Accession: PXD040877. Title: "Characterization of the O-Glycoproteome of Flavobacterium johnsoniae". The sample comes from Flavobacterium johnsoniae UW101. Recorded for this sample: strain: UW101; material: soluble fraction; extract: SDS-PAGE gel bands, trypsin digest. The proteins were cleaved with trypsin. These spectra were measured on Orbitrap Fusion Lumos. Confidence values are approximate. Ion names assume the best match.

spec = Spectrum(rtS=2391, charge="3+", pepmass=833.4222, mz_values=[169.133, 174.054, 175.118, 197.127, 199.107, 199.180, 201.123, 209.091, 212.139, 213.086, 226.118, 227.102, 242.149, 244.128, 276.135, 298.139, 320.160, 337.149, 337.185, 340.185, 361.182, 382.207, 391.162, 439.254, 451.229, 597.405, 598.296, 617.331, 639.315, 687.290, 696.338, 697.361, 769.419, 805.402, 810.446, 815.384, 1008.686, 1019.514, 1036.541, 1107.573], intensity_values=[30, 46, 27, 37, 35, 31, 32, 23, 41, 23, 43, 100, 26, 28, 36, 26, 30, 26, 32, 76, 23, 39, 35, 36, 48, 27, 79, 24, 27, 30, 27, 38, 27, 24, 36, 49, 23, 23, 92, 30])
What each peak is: [(212.139, "b2-CH4SO"), (226.118, "y3²⁺"), (276.135, "b2"), (298.139, "int APE"), (320.160, "y2-NH3"), (337.185, "y2"), (340.185, "int PEI"), (361.182, "int VFN"), (391.162, "b3"), (439.254, "int PEIV"), (451.229, "y3"), (598.296, "y4"), (617.331, "b5"), (697.361, "y5"), (810.446, "y6"), (1019.514, "y8-NH3"), (1036.541, "y8"), (1107.573, "y9")]
Peptide matches:
* M[+15.9949]KDLLQQFENKAPEIVFNW[+3.9949]K [0.90]
Chemical formula: C114H176N28O33S | Theoretical neutral mass: 2497.2675 Da | Error: -9.1 ppm | Bond coverage: 10 of 19 | Neutral mass: 2497.245 Da